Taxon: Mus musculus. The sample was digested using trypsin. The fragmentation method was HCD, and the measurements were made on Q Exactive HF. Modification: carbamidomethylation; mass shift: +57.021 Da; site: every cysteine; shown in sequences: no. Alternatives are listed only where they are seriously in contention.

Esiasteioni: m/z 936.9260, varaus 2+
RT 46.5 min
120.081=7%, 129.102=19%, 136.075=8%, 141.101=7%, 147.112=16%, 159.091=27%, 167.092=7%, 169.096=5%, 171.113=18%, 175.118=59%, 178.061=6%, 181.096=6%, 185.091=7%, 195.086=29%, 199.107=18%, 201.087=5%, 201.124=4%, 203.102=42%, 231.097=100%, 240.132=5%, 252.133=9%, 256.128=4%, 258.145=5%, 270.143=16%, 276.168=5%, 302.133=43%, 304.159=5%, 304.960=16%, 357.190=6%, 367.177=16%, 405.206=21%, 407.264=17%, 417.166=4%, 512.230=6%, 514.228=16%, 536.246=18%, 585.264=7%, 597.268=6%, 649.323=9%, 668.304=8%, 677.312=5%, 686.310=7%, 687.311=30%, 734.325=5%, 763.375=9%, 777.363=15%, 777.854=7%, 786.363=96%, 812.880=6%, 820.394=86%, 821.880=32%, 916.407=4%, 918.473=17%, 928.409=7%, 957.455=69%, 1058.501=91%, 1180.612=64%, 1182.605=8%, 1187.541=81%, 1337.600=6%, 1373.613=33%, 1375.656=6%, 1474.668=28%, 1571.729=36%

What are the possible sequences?
TEAPTWETHGNLMTER - 99%

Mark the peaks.
141.101 = int(AP-CO); 159.091 = Imm-W; 167.092 = int(HG-CO); 169.096 = int(AP); 171.113 = int(PT-CO); 175.118 = y1; 181.096 = int(PT-H2O); 195.086 = int(HG); 199.107 = int(PT); 201.087 = int(EA); 203.102 = a2; 231.097 = b2; 252.133 = int(APT-H2O); 270.143 = int(APT); 302.133 = b3; 304.159 = y2; 405.206 = y3; 514.228 = int(PTWE); 536.246 = y4; 585.264 = y10-H2O++; 649.323 = y5; 668.304 = b6-H2O; 686.310 = b6; 687.311 = y11++; 763.375 = y6; 777.363 = y13-H2O++; 777.854 = y13-NH3++; 786.363 = y13++; 812.880 = y14-H2O++; 820.394 = y7; 821.880 = y14++; 916.407 = b8; 928.409 = p-NH3++; 957.455 = y8; 1058.501 = y9; 1187.541 = y10; 1337.600 = b12; 1373.613 = y11; 1474.668 = y12; 1571.729 = y13

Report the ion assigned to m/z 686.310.
What appears at m/z 686.310 is b6, namely the first 6 residues (TEAPTW), charge 1+.

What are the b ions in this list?
b2, b3, b6, b8 and b12.

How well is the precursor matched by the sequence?
m/z calculated: 936.9309. Resulting error: -5.2 ppm.